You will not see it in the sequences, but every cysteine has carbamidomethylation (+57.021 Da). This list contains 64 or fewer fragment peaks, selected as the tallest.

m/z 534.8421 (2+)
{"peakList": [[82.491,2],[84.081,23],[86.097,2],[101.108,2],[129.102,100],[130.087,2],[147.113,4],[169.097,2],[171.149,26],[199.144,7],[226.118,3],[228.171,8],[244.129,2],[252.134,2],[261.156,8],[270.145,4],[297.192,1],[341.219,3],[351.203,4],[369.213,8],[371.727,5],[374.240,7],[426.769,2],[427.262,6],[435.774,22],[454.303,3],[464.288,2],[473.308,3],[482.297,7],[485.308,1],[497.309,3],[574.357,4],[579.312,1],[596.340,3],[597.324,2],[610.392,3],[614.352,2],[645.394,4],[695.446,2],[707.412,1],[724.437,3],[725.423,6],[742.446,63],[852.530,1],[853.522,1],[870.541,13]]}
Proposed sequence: VVKPATVLNK (secure, 99%)
Precursor error: -0.6 ppm
Share of listed intensity explained: 92%
Backbone bonds with an ion: 9 of 9
Taxon: Segatella baroniae
Precursor neutral mass: 1067.670 Da
Order taken from the database: none
Explained peaks: y1 = 147.11 | y2 = 261.16 | y3 = 374.24 | y4 = 473.31 | y5 = 574.36 | y6 = 645.39 | y7 = 742.45 | y7++ = 371.73 | y8 = 870.54 | y8++ = 435.77 | y9++ = 485.31 | b2 = 199.14 | b7 = 695.45 | y1-H2O = 129.10 | y1-NH3 = 130.09 | y2-NH3 = 244.13 | y7-H2O = 724.44 | y7-NH3 = 725.42 | y8-H2O = 852.53 | y8-NH3 = 853.52 | y8-H2O++ = 426.77 | y8-NH3++ = 427.26 | a2 = 171.15 | internal-PA = 169.10 | internal-VK = 228.17 | internal-PAT-H2O = 252.13 | internal-PAT = 270.15 | internal-KPA = 297.19 | internal-PATV = 369.21 | internal-PATVL = 482.30 | internal-PATVLN = 596.34 | imm. K-NH3 = 84.08 | imm. L/I = 86.10 | imm. K = 101.11

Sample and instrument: Species sampled: Segatella baroniae B14. Recorded for this sample: strain: B14; material: cells; medium: M2-B. Protein cleavage by trypsin. Fragment spectra were generated by HCD and measured on Q Exactive HF.